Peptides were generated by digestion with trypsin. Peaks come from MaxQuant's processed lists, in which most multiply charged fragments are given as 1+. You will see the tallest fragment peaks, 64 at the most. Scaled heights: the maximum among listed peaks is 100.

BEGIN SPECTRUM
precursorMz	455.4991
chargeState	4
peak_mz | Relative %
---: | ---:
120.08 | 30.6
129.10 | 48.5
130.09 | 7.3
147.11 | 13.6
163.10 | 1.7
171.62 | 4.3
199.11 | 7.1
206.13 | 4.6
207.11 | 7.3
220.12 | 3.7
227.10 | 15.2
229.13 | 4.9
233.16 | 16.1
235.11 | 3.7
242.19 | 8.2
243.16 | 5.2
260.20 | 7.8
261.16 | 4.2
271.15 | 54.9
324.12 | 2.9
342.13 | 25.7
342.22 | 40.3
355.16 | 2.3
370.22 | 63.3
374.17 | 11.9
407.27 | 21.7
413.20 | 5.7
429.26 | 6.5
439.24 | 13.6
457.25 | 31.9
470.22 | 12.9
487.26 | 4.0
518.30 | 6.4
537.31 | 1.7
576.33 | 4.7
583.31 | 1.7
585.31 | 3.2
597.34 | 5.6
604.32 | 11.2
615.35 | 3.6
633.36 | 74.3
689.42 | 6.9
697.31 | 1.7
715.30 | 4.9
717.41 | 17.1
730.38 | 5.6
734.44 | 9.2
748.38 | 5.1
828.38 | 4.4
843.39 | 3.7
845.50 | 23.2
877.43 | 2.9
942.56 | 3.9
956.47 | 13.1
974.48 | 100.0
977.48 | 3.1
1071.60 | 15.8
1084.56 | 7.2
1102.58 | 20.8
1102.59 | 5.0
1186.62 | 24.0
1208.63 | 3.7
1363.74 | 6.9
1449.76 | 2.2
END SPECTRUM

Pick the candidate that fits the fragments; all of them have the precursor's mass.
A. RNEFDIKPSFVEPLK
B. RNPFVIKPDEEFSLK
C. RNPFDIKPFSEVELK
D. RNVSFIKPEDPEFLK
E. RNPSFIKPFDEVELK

D

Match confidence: 99%
Peak labels: 120.08: Imm-F, 129.10: y1-H2O, 130.09: y1-NH3, 147.11: y1, 199.11: internal-PE-CO, 207.11: internal-SF-CO, 220.12: b4-H2O++, 227.10: internal-PE, 229.13: b4++, 233.16: internal-FI-CO, 235.11: internal-SF, 242.19: y2-H2O, 243.16: a2, 260.20: y2, 261.16: internal-FI, 271.15: b2, 324.12: internal-PED-H2O, 342.13: internal-PED, 342.22: a3, 370.22: b3, 374.17: internal-PEF, 407.27: y3, 429.26: a4, 439.24: b4-H2O, 457.25: b4, 470.22: internal-KPED, 487.26: internal-PEFL, 518.30: y4-H2O, 576.33: a5, 604.32: b5, 615.35: y5-H2O, 633.36: y5, 715.30: internal-PEDPEF, 717.41: b6, 730.38: y6-H2O, 845.50: b7, 877.43: y7, 942.56: b8, 956.47: y8-H2O, 974.48: y8, 1071.60: b9, 1084.56: y9-H2O, 1102.58: y9, 1186.62: b10, 1449.76: y12